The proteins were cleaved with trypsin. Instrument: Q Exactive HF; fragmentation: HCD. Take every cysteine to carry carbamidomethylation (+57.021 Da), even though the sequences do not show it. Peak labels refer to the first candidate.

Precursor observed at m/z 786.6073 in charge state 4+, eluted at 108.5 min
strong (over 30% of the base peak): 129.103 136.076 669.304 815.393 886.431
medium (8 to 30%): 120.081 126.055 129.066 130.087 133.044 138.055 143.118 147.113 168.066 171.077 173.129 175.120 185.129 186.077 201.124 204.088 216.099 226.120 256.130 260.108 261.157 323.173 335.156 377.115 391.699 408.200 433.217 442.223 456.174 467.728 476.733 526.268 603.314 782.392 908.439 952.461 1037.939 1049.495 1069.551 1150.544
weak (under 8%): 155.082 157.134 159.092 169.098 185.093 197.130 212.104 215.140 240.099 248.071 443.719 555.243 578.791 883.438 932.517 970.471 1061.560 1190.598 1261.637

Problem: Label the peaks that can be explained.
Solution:
129.103,y1-H2O+
130.087,y1-NH3+
133.044,immonium C(cam)
136.076,immonium Y
147.113,y1+
169.098,AP internal
185.093,SP internal
197.130,IT-H2O internal
215.140,IT internal
226.120,PQ internal
248.071,CS internal
260.108,b2+
261.157,y2+
323.173,PPQ internal
377.115,SCE internal
408.200,y7++
443.719,y8++
456.174,PDDQ internal
555.243,PDDQV internal
603.314,y5+
669.304,b6+
782.392,b7+
815.393,y7+
883.438,b8+
886.431,y8+
952.461,b9-H2O+
970.471,b9+
1037.939,y17++
1049.495,y9+
1150.544,y10+

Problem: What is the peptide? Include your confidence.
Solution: VCSPPQITSVSCEYEQQTYAPDDQVNK (0.99)

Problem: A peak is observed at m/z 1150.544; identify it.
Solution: The peak at m/z 1150.544 is assigned to y10+, which represents the last 10 residues (TYAPDDQVNK), charge 1+.

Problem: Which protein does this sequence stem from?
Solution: TIN-ag-RP (100144548, A0MA79), residues 79 to 105.

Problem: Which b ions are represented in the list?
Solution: b2, b6, b7, b8 and b9.

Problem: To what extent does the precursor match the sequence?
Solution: Against the calculated m/z of 786.6038, the error is +4.5 ppm.